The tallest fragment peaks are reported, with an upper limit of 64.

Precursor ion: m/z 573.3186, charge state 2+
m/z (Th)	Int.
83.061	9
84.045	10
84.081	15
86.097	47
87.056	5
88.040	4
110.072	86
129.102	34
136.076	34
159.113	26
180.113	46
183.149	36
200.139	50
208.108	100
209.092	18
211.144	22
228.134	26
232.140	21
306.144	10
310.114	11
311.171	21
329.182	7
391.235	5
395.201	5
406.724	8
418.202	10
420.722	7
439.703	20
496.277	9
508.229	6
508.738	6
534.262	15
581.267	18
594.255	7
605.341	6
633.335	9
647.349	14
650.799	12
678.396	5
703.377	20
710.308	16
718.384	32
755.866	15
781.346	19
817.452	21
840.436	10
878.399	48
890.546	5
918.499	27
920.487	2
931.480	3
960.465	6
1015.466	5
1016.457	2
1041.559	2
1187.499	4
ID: NLTVALANSSR
Match confidence: 0.99
Formula: C47H84N16O17
Calculated mass: 1144.6200 Da
Mass error: +2.3 ppm
Cleavages seen: 5 of 10
Residues whose order the peaks leave open: N1-L2, A7-R11
Fragment assignments: 86.097 -> immonium L/I, 87.056 -> a1+, 200.139 -> a2+, 228.134 -> b2+, 311.171 -> b3-H2O+, 329.182 -> b3+, 534.262 -> y5+, 647.349 -> y6+, 718.384 -> y7+, 817.452 -> y8+, 918.499 -> y9+

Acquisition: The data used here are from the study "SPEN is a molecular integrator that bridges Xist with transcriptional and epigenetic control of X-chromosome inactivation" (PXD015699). The sample was sourced from Mus musculus. Recorded for this sample: material: nuclear extract; extract: GFP-trap immunoprecipitate. Digestion enzyme: trypsin. Mass spectrometer Q Exactive HF-X, fragmentation HCD.